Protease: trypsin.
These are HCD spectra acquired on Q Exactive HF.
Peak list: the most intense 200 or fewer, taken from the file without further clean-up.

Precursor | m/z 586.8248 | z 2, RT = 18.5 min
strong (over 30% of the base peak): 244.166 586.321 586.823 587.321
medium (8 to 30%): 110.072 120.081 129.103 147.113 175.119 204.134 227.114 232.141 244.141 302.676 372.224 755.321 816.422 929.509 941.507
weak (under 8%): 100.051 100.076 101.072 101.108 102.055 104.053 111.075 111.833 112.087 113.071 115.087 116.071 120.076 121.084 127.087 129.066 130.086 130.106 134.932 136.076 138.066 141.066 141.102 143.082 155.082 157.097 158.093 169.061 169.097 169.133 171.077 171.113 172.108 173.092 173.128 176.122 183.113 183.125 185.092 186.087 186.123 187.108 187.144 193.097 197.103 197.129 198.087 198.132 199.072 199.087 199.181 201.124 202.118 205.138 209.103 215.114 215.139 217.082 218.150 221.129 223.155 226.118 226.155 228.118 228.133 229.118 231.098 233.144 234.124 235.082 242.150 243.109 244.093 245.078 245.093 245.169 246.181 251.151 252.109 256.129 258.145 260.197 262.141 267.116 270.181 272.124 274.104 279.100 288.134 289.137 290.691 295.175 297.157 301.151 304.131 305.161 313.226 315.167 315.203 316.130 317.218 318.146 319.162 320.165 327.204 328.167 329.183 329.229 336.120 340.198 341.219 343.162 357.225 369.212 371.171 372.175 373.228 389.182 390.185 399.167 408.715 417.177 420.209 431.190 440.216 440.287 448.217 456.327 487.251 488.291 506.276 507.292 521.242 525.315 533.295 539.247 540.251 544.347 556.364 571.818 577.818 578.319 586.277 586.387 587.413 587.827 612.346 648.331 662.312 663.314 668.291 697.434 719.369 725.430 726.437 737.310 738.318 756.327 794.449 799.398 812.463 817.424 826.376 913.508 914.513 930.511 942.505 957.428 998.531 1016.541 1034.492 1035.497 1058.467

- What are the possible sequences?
  SRLPASLSEGR
Est. probability: 99%
Runners-up: -

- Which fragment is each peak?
  586.82,precursor^2+
587.32,precursor^2+ M+1
232.14,y2
816.42,y8
227.11,b2-NH3
244.14,b2
929.51,y9
941.51,b9
175.12,y1
817.42,y8 M+1
158.09,y1-NH3
930.51,y9 M+1
913.51,a9
357.23,b3
112.09,R-NH3 immonium
215.11,y2-NH3
998.53,b10
256.13,int. PAS
942.51,b9 M+1
648.33,y6
719.37,y7
725.43,b7
577.82,precursor-H2O^2+
329.23,a3
408.72,y8^2+
448.22,y4
340.20,b3-NH3
914.51,a9 M+1
102.06,E immonium
431.19,y4-NH3
812.46,b8
697.43,a7
612.35,b6
525.32,b5
274.10,int. SEG
794.45,b8-H2O
726.44,b7 M+1
233.14,y2 M+1
578.32,precursor-H2O^2+ M+1
587.83,precursor^2+ M+2
369.21,int. LPAS
228.12,b2-NH3 M+1
176.12,y1 M+1
799.40,y8-NH3

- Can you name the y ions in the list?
  y1, y2, y4, y6, y7, y8 and y9.

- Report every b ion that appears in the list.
  b2, b3, b5, b6, b7, b8, b9 and b10.

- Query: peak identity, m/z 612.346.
  Ion: b6. m/z: 612.346. Corresponds to the first 6 residues (SRLPAS), charge 1+.

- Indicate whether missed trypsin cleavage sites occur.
  The peptide has 1, after R2.